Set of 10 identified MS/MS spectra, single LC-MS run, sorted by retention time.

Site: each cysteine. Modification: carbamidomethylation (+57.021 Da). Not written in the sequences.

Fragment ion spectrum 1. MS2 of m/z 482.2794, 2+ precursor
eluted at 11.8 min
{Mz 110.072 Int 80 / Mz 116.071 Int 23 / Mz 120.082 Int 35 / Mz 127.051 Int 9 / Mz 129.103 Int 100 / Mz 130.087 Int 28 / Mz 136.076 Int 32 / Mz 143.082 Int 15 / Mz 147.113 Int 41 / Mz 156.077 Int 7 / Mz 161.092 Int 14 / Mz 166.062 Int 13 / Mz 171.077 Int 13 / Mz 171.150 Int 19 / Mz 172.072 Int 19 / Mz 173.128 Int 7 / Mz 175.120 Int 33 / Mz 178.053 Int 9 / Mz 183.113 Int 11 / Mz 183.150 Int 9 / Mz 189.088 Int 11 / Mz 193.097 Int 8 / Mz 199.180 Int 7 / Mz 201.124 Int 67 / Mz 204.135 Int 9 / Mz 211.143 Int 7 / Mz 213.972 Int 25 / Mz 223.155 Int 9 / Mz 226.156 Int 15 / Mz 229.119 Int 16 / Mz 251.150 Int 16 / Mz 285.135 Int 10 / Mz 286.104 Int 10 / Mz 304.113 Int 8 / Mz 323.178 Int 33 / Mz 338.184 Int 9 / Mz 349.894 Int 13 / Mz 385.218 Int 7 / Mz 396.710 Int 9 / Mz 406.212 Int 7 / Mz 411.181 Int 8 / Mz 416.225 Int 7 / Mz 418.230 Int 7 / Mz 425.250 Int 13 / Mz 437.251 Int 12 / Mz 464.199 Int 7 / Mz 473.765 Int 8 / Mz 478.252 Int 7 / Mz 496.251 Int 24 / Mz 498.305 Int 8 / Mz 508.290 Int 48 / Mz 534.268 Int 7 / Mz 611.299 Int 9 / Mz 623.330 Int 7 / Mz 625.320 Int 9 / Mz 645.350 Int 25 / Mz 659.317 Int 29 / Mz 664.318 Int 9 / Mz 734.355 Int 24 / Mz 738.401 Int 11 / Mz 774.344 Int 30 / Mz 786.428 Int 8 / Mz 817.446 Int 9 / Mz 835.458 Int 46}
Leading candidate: KPLFTTEK - secure
Peak annotations: 120.082 -> imm F, 129.103 -> y1-H2O, 130.087 -> y1-NH3, 147.113 -> y1, 226.156 -> b2, 418.230 -> y7^2, 473.765 -> precursor-NH3^2, 478.252 -> y4, 625.320 -> y5, 738.401 -> y6, 817.446 -> b7, 835.458 -> y7
Further peaks fit a co-eluting peptide: STDYGYTR [z=2] - 175.120 -> y1, 189.088 -> b2, 304.113 -> b3, 496.251 -> y4, 659.317 -> y5, 774.344 -> y6

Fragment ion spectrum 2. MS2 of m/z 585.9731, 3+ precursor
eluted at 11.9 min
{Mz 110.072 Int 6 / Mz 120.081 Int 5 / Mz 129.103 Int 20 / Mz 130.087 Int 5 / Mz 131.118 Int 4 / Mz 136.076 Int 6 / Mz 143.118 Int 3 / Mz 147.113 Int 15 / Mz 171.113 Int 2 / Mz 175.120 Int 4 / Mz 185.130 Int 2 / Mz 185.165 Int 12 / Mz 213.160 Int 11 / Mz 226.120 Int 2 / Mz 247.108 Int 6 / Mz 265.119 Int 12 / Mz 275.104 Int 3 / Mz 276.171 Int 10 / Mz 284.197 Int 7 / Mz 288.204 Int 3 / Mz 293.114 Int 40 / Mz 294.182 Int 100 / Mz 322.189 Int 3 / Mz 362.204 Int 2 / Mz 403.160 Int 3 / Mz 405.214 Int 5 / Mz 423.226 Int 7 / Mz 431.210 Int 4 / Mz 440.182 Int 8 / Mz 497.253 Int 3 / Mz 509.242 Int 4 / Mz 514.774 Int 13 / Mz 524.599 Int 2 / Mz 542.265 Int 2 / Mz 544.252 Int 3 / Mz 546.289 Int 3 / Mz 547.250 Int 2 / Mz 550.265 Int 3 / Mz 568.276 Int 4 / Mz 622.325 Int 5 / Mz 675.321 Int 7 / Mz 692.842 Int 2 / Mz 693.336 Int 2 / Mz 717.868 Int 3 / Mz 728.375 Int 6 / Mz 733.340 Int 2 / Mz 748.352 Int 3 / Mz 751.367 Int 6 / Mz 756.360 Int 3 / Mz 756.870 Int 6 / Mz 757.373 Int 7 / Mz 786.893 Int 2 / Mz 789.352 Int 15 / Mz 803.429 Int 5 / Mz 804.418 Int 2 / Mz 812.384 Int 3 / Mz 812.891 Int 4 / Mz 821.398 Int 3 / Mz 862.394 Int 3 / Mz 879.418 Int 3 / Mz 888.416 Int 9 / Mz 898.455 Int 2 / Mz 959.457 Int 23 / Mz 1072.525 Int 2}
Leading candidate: LAHKYDPQKEEELR - probable
Peak annotations: 110.072 -> imm H, 136.076 -> imm Y, 175.120 -> y1, 185.130 -> b2, 288.204 -> y2, 322.189 -> b3, 514.774 -> y8^2, 524.599 -> y12^3, 546.289 -> y4, 717.868 -> y11^2, 728.375 -> b6, 803.429 -> y6
Further peaks fit a co-eluting peptide: EYQELM(+15.99)NTK [z=2] - 147.113 -> y1, 293.114 -> b2, 362.204 -> y3, 509.242 -> y4, 622.325 -> y5, 751.367 -> y6

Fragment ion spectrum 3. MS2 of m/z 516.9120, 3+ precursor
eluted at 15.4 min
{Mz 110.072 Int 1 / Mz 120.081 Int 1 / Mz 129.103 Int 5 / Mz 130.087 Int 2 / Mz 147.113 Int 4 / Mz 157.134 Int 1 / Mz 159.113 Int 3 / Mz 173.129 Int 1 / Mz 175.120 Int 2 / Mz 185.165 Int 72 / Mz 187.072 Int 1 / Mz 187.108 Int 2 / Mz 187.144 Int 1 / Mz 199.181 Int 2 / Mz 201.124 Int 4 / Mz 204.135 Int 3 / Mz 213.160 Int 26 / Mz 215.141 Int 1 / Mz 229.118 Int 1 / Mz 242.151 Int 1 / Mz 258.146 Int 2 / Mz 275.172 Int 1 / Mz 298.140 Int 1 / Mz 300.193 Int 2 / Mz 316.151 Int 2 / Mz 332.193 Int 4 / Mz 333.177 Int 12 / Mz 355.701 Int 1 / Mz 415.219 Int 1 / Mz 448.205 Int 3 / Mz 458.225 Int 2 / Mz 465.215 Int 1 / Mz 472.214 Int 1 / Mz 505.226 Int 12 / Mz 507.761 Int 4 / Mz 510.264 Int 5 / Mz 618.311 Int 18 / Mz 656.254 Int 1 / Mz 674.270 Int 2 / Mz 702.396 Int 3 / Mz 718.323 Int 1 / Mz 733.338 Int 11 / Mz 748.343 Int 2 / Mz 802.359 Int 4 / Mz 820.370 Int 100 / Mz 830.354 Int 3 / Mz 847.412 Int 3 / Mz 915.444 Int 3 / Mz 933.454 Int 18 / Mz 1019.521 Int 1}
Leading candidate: LDADDPCSIKESAK - probable; LTQENVMDLENDK - outside chance
Peak annotations for the first candidate: 129.103 -> y1-H2O, 130.087 -> y1-NH3, 147.113 -> y1, 201.124 -> a2, 229.118 -> b2, 510.264 -> y9^2, 718.323 -> y13^2, 1019.521 -> y9

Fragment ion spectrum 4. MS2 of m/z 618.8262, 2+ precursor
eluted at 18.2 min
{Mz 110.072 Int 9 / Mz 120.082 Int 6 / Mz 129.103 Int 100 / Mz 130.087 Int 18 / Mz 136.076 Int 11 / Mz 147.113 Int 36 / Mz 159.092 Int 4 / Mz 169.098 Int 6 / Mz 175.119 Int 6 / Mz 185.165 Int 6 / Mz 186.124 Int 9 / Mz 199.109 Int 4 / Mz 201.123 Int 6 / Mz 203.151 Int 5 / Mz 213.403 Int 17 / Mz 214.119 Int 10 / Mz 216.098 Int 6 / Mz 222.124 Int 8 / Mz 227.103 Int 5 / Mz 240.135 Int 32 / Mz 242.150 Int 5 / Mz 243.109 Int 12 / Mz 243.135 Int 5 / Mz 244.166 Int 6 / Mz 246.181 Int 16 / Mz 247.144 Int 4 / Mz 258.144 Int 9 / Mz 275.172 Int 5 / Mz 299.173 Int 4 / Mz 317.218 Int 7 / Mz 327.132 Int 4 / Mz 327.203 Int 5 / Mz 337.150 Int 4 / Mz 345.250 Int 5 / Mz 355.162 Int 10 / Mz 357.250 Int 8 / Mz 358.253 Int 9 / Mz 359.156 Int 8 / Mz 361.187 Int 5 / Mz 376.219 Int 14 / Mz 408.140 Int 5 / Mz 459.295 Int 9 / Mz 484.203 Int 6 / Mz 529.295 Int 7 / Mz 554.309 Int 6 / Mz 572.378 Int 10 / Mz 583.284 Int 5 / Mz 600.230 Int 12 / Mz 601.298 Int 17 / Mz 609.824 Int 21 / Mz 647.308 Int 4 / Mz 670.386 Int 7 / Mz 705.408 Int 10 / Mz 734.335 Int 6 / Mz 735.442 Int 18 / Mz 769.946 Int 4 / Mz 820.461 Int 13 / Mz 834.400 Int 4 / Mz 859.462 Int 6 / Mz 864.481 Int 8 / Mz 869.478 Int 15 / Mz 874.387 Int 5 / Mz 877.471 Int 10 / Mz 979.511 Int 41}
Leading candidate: EKDEYINVVK - secure
Peak annotations: 129.103 -> y1-H2O, 130.087 -> y1-NH3, 136.076 -> imm Y, 147.113 -> y1, 240.135 -> b2-H2O, 246.181 -> y2, 258.144 -> b2, 327.203 -> int. INV, 345.250 -> y3, 355.162 -> b3-H2O, 408.140 -> int. DEY, 459.295 -> y4, 484.203 -> b4-H2O, 554.309 -> y9^2, 572.378 -> y5, 609.824 -> precursor-H2O^2, 735.442 -> y6, 864.481 -> y7, 874.387 -> b7-H2O, 979.511 -> y8

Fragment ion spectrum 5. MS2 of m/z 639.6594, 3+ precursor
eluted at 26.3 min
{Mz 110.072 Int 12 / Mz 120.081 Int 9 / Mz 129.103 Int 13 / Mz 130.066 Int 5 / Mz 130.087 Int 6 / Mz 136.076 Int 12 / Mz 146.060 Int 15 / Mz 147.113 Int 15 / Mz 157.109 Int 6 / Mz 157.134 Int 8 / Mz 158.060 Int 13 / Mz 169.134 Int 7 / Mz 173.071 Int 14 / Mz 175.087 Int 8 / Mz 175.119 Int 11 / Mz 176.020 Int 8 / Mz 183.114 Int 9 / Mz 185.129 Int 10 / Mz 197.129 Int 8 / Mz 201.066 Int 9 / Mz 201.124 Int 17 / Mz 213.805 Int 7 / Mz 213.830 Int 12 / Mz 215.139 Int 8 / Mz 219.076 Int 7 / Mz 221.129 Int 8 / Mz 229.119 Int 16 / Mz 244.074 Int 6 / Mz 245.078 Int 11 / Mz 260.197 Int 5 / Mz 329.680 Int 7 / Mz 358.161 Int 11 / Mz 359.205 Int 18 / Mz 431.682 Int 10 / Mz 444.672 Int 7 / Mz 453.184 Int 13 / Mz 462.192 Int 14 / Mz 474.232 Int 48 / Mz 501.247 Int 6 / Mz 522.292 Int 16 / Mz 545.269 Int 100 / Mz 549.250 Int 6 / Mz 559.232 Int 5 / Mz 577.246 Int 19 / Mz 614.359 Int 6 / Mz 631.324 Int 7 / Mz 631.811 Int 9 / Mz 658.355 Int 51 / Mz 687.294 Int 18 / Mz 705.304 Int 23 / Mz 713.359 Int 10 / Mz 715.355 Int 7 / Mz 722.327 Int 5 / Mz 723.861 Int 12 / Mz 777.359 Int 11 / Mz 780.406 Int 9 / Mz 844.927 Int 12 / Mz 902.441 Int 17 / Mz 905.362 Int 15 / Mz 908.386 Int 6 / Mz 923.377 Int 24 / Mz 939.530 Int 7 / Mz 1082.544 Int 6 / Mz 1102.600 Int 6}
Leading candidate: IDEINETYGKHEEVIK - secure
Peak annotations: 110.072 -> imm H, 129.103 -> y1-H2O, 130.087 -> y1-NH3, 136.076 -> imm Y, 147.113 -> y1, 201.124 -> a2, 229.119 -> b2, 260.197 -> y2, 358.161 -> b3, 715.355 -> y12-NH3^2, 723.861 -> y12^2, 780.406 -> y13^2, 844.927 -> y14^2, 902.441 -> y15^2, 939.530 -> y8, 1102.600 -> y9

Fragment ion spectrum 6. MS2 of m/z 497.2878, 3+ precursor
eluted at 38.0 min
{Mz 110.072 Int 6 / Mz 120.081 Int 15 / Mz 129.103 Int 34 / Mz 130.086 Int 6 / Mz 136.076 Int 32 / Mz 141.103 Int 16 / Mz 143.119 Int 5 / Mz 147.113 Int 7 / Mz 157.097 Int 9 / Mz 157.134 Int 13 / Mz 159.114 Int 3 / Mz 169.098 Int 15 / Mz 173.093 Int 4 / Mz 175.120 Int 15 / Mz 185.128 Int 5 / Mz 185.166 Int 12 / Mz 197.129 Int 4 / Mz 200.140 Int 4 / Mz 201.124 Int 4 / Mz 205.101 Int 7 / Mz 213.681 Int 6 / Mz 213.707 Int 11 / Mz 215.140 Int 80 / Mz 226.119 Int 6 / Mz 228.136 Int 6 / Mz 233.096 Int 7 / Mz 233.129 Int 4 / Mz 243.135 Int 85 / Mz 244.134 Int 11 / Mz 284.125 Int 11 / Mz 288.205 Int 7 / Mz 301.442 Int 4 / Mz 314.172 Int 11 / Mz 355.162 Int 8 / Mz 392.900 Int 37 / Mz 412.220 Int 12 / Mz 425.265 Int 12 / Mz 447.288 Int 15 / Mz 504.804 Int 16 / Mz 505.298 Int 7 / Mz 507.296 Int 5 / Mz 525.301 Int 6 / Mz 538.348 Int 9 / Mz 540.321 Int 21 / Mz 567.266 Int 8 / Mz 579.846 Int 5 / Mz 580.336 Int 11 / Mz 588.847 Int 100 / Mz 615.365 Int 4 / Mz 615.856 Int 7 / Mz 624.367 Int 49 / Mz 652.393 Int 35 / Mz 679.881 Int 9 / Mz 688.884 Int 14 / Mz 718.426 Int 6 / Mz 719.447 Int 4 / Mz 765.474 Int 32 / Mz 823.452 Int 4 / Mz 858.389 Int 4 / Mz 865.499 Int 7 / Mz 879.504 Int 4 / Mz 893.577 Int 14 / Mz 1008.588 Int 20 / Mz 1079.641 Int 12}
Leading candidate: LEAPADKINLHLR - secure
Peak annotations: 110.072 -> imm H, 141.103 -> int. AP-CO, 169.098 -> int. AP, 175.120 -> y1, 200.140 -> int. IN-CO, 215.140 -> a2, 228.136 -> int. IN, 243.135 -> b2, 284.125 -> int. PAD, 288.205 -> y2, 314.172 -> b3, 355.162 -> int. APAD, 392.900 -> y10^3, 412.220 -> int. PADK, 425.265 -> y3, 447.288 -> y7^2, 504.804 -> y8^2, 525.301 -> int. PADKI, 538.348 -> y4, 540.321 -> y9^2, 579.846 -> y10-H2O^2, 580.336 -> y10-NH3^2, 588.847 -> y10^2, 615.365 -> y11-H2O^2, 615.856 -> y11-NH3^2, 624.367 -> y11^2, 652.393 -> y5, 679.881 -> y12-H2O^2, 688.884 -> y12^2, 765.474 -> y6, 893.577 -> y7, 1008.588 -> y8, 1079.641 -> y9

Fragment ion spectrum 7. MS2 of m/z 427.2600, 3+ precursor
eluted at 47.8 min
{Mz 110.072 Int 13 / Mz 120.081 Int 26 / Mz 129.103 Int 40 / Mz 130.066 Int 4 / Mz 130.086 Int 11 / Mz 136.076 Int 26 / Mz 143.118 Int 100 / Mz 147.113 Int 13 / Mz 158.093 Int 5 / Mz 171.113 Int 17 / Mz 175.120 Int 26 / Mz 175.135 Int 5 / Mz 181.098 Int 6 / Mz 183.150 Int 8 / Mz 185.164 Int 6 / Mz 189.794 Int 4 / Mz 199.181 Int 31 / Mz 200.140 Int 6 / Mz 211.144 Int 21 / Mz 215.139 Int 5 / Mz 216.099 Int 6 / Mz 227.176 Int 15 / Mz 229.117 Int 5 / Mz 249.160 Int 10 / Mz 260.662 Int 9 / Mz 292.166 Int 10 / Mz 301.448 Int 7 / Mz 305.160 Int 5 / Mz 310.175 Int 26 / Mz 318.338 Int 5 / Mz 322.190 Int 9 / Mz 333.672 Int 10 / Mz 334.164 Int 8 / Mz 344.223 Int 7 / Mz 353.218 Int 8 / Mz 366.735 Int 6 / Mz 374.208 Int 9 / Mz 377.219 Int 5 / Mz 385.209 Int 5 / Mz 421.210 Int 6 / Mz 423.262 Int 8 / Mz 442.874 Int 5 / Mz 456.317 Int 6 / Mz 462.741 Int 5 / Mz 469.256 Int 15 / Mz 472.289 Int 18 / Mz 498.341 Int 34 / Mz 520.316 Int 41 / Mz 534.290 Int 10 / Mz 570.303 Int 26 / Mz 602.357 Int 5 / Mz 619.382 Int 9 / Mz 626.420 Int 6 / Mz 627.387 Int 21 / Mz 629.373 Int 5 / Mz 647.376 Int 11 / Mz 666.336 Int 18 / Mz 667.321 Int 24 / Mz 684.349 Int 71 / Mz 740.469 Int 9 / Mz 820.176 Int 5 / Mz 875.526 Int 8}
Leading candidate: IYKEILPLYK - secure
Peak annotations: 129.103 -> y1-H2O, 130.086 -> y1-NH3, 136.076 -> imm Y, 147.113 -> y1, 249.160 -> a2, 260.662 -> y4^2, 292.166 -> y2-H2O, 310.175 -> y2, 423.262 -> y3, 520.316 -> y4, 534.290 -> b4, 619.382 -> a5, 629.373 -> b5-H2O, 647.376 -> b5, 875.526 -> y7

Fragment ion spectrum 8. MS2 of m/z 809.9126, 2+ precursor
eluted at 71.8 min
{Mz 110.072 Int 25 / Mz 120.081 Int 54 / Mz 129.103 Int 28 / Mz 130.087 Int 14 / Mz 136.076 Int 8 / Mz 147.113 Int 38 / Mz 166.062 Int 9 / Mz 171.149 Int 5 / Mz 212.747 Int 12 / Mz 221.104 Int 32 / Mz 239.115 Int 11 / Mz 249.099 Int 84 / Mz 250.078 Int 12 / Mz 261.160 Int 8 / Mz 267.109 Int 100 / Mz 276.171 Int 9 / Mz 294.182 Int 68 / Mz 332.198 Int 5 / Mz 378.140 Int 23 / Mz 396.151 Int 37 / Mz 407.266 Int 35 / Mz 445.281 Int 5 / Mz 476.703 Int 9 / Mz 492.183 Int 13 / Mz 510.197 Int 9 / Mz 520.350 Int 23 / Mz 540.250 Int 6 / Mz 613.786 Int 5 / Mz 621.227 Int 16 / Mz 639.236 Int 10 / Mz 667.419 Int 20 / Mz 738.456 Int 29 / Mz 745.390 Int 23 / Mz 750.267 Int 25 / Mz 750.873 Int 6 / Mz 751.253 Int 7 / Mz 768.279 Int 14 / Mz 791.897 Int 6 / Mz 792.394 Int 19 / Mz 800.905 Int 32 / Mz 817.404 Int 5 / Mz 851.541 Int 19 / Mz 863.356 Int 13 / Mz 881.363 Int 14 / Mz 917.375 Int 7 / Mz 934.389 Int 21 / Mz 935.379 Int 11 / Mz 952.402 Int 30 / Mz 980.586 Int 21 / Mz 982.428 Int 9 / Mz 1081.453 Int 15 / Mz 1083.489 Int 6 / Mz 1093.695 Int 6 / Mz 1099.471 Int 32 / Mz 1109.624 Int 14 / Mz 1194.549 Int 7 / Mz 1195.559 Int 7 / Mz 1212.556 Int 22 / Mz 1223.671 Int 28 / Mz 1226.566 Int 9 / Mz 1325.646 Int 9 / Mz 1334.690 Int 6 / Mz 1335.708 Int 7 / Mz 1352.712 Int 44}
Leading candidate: EHENEEIAFLLFK - secure
Peak annotations: 110.072 -> imm H, 120.081 -> imm F, 129.103 -> y1-H2O, 130.087 -> y1-NH3, 147.113 -> y1, 239.115 -> a2, 249.099 -> b2-H2O, 261.160 -> int. FL, 267.109 -> b2, 276.171 -> y2-H2O, 294.182 -> y2, 332.198 -> int. IAF, 378.140 -> b3-H2O, 396.151 -> b3, 407.266 -> y3, 445.281 -> int. IAFL, 476.703 -> b8^2, 492.183 -> b4-H2O, 510.197 -> b4, 520.350 -> y4, 621.227 -> b5-H2O, 639.236 -> b5, 667.419 -> y5, 738.456 -> y6, 745.390 -> y12^2, 750.267 -> b6-H2O, 751.253 -> b6-NH3, 768.279 -> b6, 800.905 -> precursor-H2O^2, 851.541 -> y7, 863.356 -> b7-H2O, 881.363 -> b7, 934.389 -> b8-H2O, 935.379 -> b8-NH3, 952.402 -> b8, 980.586 -> y8, 1081.453 -> b9-H2O, 1099.471 -> b9, 1109.624 -> y9, 1194.549 -> b10-H2O, 1195.559 -> b10-H2O+i, 1212.556 -> b10, 1223.671 -> y10, 1325.646 -> b11, 1334.690 -> y11-H2O, 1352.712 -> y11

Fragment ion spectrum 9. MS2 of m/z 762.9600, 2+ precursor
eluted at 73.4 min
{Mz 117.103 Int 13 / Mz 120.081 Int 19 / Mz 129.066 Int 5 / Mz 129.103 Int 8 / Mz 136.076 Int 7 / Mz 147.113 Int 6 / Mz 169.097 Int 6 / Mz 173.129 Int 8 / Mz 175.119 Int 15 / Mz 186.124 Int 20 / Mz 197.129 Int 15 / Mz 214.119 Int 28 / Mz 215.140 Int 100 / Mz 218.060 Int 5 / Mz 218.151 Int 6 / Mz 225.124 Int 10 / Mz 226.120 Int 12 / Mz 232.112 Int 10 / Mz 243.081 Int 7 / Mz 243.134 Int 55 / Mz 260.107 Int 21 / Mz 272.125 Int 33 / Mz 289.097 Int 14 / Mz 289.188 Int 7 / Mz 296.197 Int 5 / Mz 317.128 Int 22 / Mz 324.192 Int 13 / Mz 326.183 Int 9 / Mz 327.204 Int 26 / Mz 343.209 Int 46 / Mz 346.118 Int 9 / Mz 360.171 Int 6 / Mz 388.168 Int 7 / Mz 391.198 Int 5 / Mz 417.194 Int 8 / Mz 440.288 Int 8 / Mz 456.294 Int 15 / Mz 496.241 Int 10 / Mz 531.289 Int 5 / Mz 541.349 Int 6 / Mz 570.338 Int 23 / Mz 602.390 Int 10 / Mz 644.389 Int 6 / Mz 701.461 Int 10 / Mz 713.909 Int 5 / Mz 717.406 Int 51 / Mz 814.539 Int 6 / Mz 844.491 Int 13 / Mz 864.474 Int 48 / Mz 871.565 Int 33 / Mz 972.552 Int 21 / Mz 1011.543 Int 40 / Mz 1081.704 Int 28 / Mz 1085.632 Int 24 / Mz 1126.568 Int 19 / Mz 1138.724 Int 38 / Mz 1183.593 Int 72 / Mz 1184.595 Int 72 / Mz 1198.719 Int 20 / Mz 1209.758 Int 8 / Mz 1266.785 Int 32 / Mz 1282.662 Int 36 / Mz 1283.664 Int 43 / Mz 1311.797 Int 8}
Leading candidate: NVIILQTVLQEVR - probable
Peak annotations: 175.119 -> y1, 186.124 -> a2, 214.119 -> b2, 327.204 -> b3, 440.288 -> b4, 531.289 -> y4, 844.491 -> y7, 972.552 -> y8, 1085.632 -> y9, 1198.719 -> y10, 1311.797 -> y11
Further peaks fit a co-eluting peptide: EIVGDFFFNLPAR [z=2] - 243.134 -> b2, 343.209 -> y3, 456.294 -> y4, 570.338 -> y5, 717.406 -> y6, 864.474 -> y7, 1011.543 -> y8, 1126.568 -> y9, 1183.593 -> y10, 1282.662 -> y11

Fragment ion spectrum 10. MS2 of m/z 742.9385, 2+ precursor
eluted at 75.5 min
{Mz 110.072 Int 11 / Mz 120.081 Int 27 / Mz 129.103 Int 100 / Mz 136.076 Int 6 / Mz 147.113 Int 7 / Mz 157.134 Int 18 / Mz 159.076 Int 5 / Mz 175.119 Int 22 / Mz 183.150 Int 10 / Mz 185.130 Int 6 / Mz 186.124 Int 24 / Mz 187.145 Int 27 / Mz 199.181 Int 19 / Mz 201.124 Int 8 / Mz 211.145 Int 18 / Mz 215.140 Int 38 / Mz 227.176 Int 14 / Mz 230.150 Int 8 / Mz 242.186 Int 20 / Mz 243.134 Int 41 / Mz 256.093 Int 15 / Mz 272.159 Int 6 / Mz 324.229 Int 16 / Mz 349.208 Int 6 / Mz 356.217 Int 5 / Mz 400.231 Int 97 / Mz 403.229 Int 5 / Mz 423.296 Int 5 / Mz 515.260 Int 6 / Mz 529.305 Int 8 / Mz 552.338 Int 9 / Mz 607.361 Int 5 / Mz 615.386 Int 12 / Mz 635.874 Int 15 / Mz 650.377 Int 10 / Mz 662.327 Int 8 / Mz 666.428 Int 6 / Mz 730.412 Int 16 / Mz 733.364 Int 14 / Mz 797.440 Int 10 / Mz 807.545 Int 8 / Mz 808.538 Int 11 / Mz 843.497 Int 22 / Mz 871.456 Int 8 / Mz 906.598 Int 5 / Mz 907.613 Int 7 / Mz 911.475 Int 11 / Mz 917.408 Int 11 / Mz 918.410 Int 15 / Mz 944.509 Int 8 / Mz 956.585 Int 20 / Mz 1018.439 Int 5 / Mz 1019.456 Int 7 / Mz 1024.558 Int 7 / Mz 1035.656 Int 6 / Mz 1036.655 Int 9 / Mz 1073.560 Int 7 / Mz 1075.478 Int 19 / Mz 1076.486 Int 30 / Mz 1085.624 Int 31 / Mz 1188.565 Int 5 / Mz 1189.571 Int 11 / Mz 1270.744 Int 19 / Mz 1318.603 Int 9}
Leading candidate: LGGSKIVTSLEGKPV - probable
Peak annotations: 215.140 -> y2, 529.305 -> y5, 635.874 -> b13^2, 843.497 -> b9, 956.585 -> b10, 1085.624 -> b11, 1270.744 -> b13

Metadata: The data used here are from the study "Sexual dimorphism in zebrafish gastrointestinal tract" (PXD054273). Origin (species): Danio rerio. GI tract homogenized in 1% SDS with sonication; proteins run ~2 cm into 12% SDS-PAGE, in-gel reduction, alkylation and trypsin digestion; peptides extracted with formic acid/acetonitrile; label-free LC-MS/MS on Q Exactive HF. Sample conditions: material: gastrointestinal tract. Enzyme used for proteolysis: trypsin. MS instrument: Q Exactive HF | fragmentation: HCD.